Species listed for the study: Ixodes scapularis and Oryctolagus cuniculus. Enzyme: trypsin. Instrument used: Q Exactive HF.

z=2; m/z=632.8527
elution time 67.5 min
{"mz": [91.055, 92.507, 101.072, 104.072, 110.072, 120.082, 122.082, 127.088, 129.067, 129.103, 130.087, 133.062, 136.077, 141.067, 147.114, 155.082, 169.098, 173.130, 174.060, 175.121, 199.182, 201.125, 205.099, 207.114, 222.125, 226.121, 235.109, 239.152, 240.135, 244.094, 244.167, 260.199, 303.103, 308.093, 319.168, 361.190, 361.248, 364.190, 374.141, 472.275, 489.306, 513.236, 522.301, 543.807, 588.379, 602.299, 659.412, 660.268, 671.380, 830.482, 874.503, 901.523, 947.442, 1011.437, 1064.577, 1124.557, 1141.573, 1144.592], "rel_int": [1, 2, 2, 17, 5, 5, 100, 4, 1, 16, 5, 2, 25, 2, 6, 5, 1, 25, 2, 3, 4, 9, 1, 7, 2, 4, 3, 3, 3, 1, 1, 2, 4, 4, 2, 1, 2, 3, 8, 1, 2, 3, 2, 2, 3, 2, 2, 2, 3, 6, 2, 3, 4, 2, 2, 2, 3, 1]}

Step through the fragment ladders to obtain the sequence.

Precursor m/z 632.8527, charge 2+, neutral mass 1263.691 Da.

Stepping through the y ions from the C-terminus, beginning from water plus a proton (19.018):
y1 147.114: +128.096 = K
y2 260.199: +113.085 = L/I
y3 361.248: +101.049 = T
y4 489.306: +128.058 = Q
y5 588.379: +99.073 = V
y6 659.412: +71.033 = A
y8 830.482: +171.070 = possibly G + N (order not shown)
y9 901.523: +71.041 = A
y10 1064.577: +163.054 = Y
From the last y ion to the whole peptide (MH+): 200.12 = possibly L/I + S, or T + V (order not shown)

b ions: N-terminus first, starting mass one proton (1.007):
b2 201.125: +200.118 = possibly L/I + S, or T + V (order not shown)
b3 364.190: +163.065 = Y

Together the steps give [200.118 Da]YA[171.070 Da]AVQTLK, with each open stretch written as its mass. Leu and Ile weigh the same, so both are written L.

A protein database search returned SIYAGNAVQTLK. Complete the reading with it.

200.118 Da is SI, whose residues add up to 200.116.
171.070 Da is GN, whose residues add up to 171.064.
Its calculated mass is 1263.682 Da, and the precursor gives 1263.691.

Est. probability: 99%
Fragment ions:
immonium Y	136.077
a2	173.130
y1-H2O	129.103
b2	201.125
y1	147.114
y8	830.482
y1-NH3	130.087
y5	588.379
y9	901.523
b3	364.190
immonium Q	101.072
y2	260.199
y4	489.306
y3	361.248
y6	659.412
y10	1064.577
y4-NH3	472.275